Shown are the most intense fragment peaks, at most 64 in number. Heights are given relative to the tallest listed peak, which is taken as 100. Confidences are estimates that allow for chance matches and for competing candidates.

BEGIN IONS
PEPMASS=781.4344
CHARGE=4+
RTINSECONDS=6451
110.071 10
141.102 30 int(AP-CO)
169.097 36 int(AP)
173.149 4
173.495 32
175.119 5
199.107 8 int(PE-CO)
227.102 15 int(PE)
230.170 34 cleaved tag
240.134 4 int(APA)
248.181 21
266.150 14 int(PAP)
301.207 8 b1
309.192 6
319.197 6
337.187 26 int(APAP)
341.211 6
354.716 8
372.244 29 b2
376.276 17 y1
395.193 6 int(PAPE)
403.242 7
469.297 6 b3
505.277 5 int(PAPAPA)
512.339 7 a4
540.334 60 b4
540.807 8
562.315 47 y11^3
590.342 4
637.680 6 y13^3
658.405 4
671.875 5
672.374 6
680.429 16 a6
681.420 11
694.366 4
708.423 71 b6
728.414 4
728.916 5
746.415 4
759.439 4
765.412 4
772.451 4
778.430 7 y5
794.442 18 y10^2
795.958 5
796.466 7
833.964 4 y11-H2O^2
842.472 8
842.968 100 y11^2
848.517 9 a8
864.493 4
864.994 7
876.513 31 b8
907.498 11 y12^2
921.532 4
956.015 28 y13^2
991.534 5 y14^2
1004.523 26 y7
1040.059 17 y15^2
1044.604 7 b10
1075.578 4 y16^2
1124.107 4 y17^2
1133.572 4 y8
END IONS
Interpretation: [TMT6plex]-AAPAPAPAPAPAPEPPK[TMT6plex]EPEFD[Dehydrated]ASK[TMT6plex] (likely, 75%); [TMT6plex]-AAPAPAPAPAPAPEPPK[TMT6plex]EPEFDAS[Dehydrated]K[TMT6plex] (unlikely, 5%)
The site of the modification is ambiguous.

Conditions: The sample is from Sus scrofa domesticus. The study asks how low cumulative doses of doxorubicin affect the myocardium of pigs with pre-existing left ventricular pressure overload from aortic banding. Sixteen pigs were split into control, doxorubicin, banding and banding plus doxorubicin groups, and the heart tissue was analysed by TMT10plex quantitative proteomics, with groups mixed within each multiplex run. The proteins had been digested by trypsin. Acquisition details: instrument Orbitrap Fusion, fragmentation HCD.